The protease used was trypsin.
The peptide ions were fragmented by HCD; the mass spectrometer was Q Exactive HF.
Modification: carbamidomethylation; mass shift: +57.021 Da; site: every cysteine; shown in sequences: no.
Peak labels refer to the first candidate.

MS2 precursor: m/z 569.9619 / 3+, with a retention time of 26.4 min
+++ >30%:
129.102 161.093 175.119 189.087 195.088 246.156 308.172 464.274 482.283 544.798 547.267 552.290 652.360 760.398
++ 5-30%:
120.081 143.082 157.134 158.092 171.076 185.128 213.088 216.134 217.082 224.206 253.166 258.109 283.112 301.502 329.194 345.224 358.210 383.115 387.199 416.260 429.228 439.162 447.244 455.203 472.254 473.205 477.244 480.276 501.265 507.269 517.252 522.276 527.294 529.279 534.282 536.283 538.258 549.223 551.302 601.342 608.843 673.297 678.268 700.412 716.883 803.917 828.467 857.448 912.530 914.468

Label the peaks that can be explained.
y_1 at 175.12 | y_3 at 387.20 | y_8 2+ at 480.28 | y_9 2+ at 544.80 | y_10 2+ at 608.84 | y_11 2+ at 652.36 | y_12 2+ at 716.88 | y_13 2+ at 760.40 | y_13 3+ at 507.27 | y_14 2+ at 803.92 | b_2 at 189.09 | y_1-NH3 at 158.09 | y_9-NH3 2+ at 536.28 | b_2-H2O at 171.08 | b_3-H2O at 258.11 | a_2 at 161.09 | imm. F at 120.08

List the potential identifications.
1. TSSESKEVAFVRPDR, very strong, 99%